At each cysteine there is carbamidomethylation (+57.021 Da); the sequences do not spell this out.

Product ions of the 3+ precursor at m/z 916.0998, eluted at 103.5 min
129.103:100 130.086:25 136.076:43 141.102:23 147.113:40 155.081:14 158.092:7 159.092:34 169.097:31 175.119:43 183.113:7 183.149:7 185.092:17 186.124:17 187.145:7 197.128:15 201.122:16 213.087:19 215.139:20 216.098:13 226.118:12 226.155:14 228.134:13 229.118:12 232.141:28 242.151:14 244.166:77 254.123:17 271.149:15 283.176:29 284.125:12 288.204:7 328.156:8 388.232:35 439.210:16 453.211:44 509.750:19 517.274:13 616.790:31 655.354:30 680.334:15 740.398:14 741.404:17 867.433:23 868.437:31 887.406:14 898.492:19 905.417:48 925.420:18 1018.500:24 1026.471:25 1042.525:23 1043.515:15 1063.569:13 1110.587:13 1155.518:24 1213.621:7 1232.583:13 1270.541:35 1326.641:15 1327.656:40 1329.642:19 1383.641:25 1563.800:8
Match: HAHLTDTEIMTLIDETNMYEGVGR (0.99)
Precursor error: +1.4 ppm | Cleavages seen: 12 of 23 | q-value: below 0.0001 | Protein's organism: Felis catus | Neutral mass: 2745.278 Da
Labelled peaks: 136.076 imm(Y), 158.092 y1-NH3, 175.119 y1, 232.141 y2, 328.156 b3-H2O, 388.232 y4, 453.211 b8^2, 509.750 b9^2, 517.274 y5, 616.790 b11-H2O^2, 680.334 y6, 887.406 b8-H2O, 905.417 b8, 925.420 y8, 1018.500 b9, 1026.471 y9, 1155.518 y10, 1232.583 b11-H2O, 1270.541 y11, 1383.641 y12

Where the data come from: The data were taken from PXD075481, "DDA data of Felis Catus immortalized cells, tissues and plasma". Species: Felis catus. Conditions of this sample: material: brain tissue; health: healthy. Digestion: trypsin. The peptide ions were fragmented by HCD; the mass spectrometer was Q Exactive HF.